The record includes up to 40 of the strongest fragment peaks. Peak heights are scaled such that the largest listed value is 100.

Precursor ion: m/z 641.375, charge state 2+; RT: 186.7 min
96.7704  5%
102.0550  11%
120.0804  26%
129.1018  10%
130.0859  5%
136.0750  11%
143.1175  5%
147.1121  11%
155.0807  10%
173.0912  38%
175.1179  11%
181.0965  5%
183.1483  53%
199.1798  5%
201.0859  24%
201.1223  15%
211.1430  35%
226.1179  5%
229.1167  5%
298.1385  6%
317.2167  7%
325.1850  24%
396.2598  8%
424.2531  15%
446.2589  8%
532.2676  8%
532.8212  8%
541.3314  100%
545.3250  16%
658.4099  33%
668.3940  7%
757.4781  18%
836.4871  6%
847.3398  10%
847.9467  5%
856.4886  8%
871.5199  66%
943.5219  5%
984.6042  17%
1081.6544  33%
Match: AEPLNVIVEAVK
Confidence in the match: 0.99
Modified residues: none
Theoretical neutral mass: 1280.7340 Da
Intensity explained: 81%
Specificity: one end was not made by the enzyme
Residues the ladder does not order: A1-E2, A10-V11
Peaks accounted for:
541.3314 y10++
871.5199 y8
183.1483 int. PL-CO
173.0912 a2
211.1430 int. PL
1081.6544 y10
658.4099 y6
325.1850 int. PLN
201.0859 b2
757.4781 y7
984.6042 y9
545.3250 y5
424.2531 int. PLNV
201.1223 int. VE-CO
102.0550 immonium E
147.1121 y1
129.1018 y1-H2O
446.2589 y4
532.8212 y10-NH3++
317.2167 y3
836.4871 b8
298.1385 b3
130.0859 y1-NH3
229.1167 int. VE

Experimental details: The sample: organism: Synechococcus; treatment: cyanophage infection. Enzymatic digestion was performed using trypsin. The fragmentation method was HCD, and the measurements were made on Q Exactive.